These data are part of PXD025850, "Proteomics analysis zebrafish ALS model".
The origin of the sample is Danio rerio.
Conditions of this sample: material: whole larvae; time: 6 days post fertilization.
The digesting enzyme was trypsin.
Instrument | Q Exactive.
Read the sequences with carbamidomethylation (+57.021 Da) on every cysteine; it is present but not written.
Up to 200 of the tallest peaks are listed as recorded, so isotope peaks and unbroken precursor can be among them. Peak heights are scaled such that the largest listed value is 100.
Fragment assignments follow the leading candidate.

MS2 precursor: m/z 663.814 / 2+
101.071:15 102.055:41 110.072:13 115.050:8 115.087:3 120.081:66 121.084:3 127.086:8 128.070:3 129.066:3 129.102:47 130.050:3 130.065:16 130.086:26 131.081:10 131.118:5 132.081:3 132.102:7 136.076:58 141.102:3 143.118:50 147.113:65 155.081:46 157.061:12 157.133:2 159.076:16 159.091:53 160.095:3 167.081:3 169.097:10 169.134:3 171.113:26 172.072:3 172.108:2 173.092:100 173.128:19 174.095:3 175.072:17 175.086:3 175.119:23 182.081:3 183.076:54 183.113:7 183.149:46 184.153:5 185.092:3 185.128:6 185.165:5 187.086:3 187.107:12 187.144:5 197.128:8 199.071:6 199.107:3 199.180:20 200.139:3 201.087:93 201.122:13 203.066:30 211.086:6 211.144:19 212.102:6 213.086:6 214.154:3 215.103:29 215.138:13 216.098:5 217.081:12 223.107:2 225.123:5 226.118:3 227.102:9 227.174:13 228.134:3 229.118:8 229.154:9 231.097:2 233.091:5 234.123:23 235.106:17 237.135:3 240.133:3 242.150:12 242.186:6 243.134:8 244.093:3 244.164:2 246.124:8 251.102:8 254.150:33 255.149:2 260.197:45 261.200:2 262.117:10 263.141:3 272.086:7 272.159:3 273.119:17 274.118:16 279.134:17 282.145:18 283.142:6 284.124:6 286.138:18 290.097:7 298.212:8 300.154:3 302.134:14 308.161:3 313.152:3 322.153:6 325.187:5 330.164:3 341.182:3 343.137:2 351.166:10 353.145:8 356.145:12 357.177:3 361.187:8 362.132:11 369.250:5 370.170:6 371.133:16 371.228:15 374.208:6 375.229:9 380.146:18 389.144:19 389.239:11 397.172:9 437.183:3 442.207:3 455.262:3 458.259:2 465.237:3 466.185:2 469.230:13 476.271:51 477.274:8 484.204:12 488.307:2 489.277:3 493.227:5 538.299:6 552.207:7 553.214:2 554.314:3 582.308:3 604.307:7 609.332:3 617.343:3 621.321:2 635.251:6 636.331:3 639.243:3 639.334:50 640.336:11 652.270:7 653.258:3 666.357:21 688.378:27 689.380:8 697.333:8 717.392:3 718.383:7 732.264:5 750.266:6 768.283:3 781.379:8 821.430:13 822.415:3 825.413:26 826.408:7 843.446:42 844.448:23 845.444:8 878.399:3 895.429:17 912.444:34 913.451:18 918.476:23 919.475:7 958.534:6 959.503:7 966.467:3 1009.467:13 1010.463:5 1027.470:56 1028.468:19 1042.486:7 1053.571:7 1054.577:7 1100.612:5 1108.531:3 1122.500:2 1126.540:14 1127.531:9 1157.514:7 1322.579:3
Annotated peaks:
y_1: 147.113
y_2: 260.197
y_3: 389.239
y_4: 476.271
y_5: 639.334
y_6: 825.413
y_7: 912.444
y_8: 1027.470
y_9: 1126.540
b_2: 201.087
b_3: 300.154
y_1-H2O: 129.102
y_1-NH3: 130.086
y_2-H2O: 242.186
y_3-H2O: 371.228
y_4-H2O: 458.259
y_5-H2O: 621.321
y_8-H2O: 1009.467
y_9-H2O: 1108.531
b_2-H2O: 183.076
b_3-H2O: 282.145
b_4-H2O: 397.172
b_5-H2O: 484.204
a_1: 102.055
a_2: 173.092
a_3: 272.159
AV-CO internal: 143.118
AV internal: 171.113
DS-CO internal: 175.072
VD-CO internal: 187.107
SE-H2O internal: 199.071
DS internal: 203.066
VD internal: 215.103
EI-CO internal: 215.138
SE internal: 217.081
YS-CO internal: 223.107
EI-H2O internal: 225.123
YS-H2O internal: 233.091
EI internal: 243.134
SW-CO internal: 246.124
YS internal: 251.102
SW internal: 274.118
VDS-H2O internal: 284.124
AVD internal: 286.138
VDS internal: 302.134
SEI internal: 330.164
YSE-H2O internal: 362.132
DSW-H2O internal: 371.133
YSE internal: 380.146
DSW internal: 389.144
SWY internal: 437.183
YSEI internal: 493.227
DSWY internal: 552.207
imm Y: 136.076
imm W: 159.091
imm W 13C: 160.095
a_2 13C: 174.095
y_2 13C: 261.200
y_4 13C: 477.274
DSWY internal 13C: 553.214
y_5 13C: 640.336
y_7 13C: 913.451
y_8-H2O 13C: 1010.463
y_8 13C: 1028.468
Leading candidate: EAVDSWYSEIK
Probability: 0.99
Elemental formula: C60H87N13O21 | Calculated monoisotopic mass: 1325.6139 Da | Matched intensity: 54% | Protein match: Golgi-associated plant pathogenesis-related protein 1 (im:7150988, A0A0R4IVU8) | Protein positions: 75-85 | Taxon: Danio rerio | Observed mass: 1325.613 Da
Probable co-eluting peptide: TGNPIPEELLDK, 2+, precursor 663.35. Ions: b_2 159.076, b_3 273.119, b_4 370.170, y_4 488.307, y_7 843.446